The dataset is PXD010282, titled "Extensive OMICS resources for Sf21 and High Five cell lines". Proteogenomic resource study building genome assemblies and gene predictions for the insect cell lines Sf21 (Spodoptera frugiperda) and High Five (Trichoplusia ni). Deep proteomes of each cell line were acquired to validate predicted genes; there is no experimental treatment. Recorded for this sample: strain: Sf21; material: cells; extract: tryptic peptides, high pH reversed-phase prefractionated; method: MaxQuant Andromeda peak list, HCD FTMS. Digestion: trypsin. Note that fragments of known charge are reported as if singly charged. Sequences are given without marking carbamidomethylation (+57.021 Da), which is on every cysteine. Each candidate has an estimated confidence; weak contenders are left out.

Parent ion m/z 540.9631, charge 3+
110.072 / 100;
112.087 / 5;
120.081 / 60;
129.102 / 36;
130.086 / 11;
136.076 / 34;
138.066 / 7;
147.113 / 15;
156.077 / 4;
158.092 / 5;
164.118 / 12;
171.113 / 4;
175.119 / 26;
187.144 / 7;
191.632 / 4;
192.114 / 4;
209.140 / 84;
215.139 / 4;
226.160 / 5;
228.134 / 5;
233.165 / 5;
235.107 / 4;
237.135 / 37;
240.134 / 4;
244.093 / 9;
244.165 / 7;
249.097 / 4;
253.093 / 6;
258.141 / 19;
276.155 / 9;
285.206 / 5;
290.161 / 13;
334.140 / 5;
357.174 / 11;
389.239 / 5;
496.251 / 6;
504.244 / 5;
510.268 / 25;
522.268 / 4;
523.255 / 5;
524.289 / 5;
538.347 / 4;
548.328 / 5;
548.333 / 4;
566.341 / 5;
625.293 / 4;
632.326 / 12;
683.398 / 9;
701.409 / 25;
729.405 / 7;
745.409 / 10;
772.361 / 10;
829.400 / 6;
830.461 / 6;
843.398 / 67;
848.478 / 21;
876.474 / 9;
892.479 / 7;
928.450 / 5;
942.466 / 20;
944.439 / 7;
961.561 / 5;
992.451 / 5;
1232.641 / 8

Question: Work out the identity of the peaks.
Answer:
* 120.08 = immonium F
* 129.10 = y1-H2O
* 136.08 = immonium Y
* 701.41 = a6
* 848.48 = a7
* 258.14 = y2-H2O
* 147.11 = y1
* 632.33 = y5
* 130.09 = y1-NH3
* 357.17 = int(INE)
* 745.41 = y6
* 876.47 = b7
* 276.16 = y2
* 1232.64 = b10
* 729.41 = b6
* 892.48 = y7
* 285.21 = b2
* 566.34 = b5
* 504.24 = int(FINE)
* 389.24 = y3
* 112.09 = immonium R-NH3
* 548.33 = b5-H2O
* 538.35 = a5
* 191.63 = b3(2+)

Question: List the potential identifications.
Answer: RKPPSYFINEIEK
Match probability: 99%
Other possibilities: none found